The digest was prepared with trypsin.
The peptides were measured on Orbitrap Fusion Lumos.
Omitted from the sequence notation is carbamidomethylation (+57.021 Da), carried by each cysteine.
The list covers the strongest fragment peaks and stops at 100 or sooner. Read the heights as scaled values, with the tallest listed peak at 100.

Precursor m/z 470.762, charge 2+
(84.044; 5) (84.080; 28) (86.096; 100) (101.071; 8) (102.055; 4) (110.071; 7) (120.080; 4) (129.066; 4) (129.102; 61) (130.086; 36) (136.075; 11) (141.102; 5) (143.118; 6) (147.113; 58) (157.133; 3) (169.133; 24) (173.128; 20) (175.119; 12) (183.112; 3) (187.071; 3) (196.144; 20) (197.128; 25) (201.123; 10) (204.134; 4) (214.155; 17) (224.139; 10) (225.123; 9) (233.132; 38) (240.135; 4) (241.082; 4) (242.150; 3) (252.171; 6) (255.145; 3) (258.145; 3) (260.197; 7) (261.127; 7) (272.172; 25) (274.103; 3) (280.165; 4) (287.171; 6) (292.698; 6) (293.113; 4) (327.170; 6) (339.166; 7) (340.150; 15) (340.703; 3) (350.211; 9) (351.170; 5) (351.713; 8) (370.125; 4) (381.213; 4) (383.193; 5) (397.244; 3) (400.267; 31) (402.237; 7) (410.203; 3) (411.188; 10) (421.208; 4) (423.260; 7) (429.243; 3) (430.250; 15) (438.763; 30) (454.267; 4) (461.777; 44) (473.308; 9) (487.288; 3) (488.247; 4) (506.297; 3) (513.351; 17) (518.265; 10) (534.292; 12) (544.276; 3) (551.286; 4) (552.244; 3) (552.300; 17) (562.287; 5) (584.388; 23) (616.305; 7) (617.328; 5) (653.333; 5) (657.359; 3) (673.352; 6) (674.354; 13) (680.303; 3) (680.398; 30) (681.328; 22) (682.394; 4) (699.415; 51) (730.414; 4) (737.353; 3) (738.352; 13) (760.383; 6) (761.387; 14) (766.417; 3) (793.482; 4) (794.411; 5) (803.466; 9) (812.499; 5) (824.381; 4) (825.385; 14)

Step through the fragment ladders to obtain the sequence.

Since the precursor at m/z 470.762 has charge 2+, its neutral mass is 939.509 Da.

From a start of water plus a proton (19.018), the y ions read from the C-terminal end:
y1 147.113: +128.095 = K
y2 260.197: +113.084 = L/I
y3 423.260: +163.063 = Y
y4 552.300: +129.040 = E
y5 680.398: +128.098 = K
y6 793.482: +113.084 = L/I
What is left from the last y ion to MH+: 147.03 = M(+15.99)

b ions, from the N-terminus, starting at a proton (1.007):
b2 261.127: +260.120 = possibly L/I + M(+15.99), or P + Y (order not shown)
b4 518.265: +257.138 = possibly E + K, or R + T (order not shown)
b5 681.328: +163.063 = Y
b6 794.411: +113.083 = L/I
Step from the last b ion to MH+ less water: 128.10 = K

Match: M(+15.99)IKEYIK, calculated mass 939.510 Da. Caveat: nothing in these steps tells L from I.

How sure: firm
Explained peaks: 84.044 = imm. E-H2O, 84.080 = imm. K-NH3, 86.096 = imm. L/I, 102.055 = imm. E, 129.102 = y1-H2O, 130.086 = y1-NH3, 136.075 = imm. Y, 147.113 = y1, 197.128 = b2-CH4SO, 233.132 = a2, 260.197 = y2, 261.127 = b2, 340.703 = y5^2+, 397.244 = y6^2+, 421.208 = KEY internal, 423.260 = y3, 438.763 = precursor-CH4SO^2+, 454.267 = b4-CH4SO, 518.265 = b4, 534.292 = y4-H2O, 552.300 = y4, 617.328 = b5-CH4SO, 653.333 = a5, 680.398 = y5, 681.328 = b5, 730.414 = b6-CH4SO, 766.417 = a6, 793.482 = y6, 794.411 = b6
Likely co-fragmented peptide: QLDAIKPR, 2+, precursor 470.78. Ions: 175.119 = y1, 242.150 = b2, 272.172 = y2, 400.267 = y3, 513.351 = y4, 584.388 = y5, 699.415 = y6, 812.499 = y7